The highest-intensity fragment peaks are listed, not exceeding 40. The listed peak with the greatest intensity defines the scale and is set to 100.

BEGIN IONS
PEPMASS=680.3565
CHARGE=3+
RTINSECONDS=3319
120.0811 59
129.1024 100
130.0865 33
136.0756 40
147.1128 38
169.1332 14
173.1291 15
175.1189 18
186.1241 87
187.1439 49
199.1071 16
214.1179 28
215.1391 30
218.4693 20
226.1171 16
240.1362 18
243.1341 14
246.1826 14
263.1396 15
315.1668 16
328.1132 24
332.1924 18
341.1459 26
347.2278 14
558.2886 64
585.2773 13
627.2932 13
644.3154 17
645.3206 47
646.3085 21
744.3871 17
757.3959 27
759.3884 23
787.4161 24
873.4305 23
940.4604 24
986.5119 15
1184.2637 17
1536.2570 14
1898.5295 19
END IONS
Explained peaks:
y1 +K: 147.1128
y3 +NA: 332.1924
y5 +PE: 558.2886
y6 +S: 645.3206
y7 +V: 744.3871
y8 +E: 873.4305
y9 +I: 986.5119
b2 +NV: 214.1179
b9: 940.4604
y1-H2O: 129.1024
y1-NH3: 130.0865
y3-NH3: 315.1668
b5-NH3^2: 240.1362
a2: 186.1241
internal PEN: 341.1459
Top candidate: NVGKPWGSNIIEVSPENAK [99%]
Modified residues: none | Calculated monoisotopic mass: 2038.0484 Da | Error: -0.3 ppm | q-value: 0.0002 | Specificity: one end was not made by the enzyme

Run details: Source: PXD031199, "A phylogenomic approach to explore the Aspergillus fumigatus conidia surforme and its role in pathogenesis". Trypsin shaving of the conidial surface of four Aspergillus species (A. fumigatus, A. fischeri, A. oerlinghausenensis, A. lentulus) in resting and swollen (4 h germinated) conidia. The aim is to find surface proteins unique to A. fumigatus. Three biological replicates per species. Recorded for this sample: material: conidial surface peptides (trypsin shaving); medium: potato dextrose agar. The proteins had been digested by trypsin. What were the spectra measured on? Q Exactive HF.